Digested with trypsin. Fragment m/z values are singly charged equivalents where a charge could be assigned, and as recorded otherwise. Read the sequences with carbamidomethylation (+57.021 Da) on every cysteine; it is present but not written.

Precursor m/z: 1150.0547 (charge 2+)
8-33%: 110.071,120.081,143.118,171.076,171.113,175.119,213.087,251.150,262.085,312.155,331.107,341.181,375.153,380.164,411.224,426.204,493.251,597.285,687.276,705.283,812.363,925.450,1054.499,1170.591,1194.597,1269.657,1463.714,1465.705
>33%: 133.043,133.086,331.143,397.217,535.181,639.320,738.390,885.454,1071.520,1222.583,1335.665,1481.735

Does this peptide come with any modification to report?
No, none.

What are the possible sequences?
{"GICTSADLPDVVGEFVNQHLQ": "99%"}

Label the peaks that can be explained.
[(110.071, "imm H"), (120.081, "imm F"), (133.043, "imm C(cam)"), (143.118, "a2"), (171.113, "b2"), (213.087, "int. PD"), (251.150, "int. HL"), (262.085, "int. CT"), (312.155, "int. PDV"), (331.143, "b3"), (375.153, "int. TSAD"), (380.164, "int. NQH"), (397.217, "y3"), (411.224, "int. PDVV"), (493.251, "int. NQHL"), (597.285, "int. PDVVGE"), (639.320, "y5"), (687.276, "b7-18"), (705.283, "b7"), (738.390, "y6"), (885.454, "y7"), (925.450, "y17-18^2+"), (1054.499, "y9-17"), (1071.520, "y9"), (1170.591, "y10"), (1269.657, "y11"), (1463.714, "y13-18"), (1481.735, "y13")]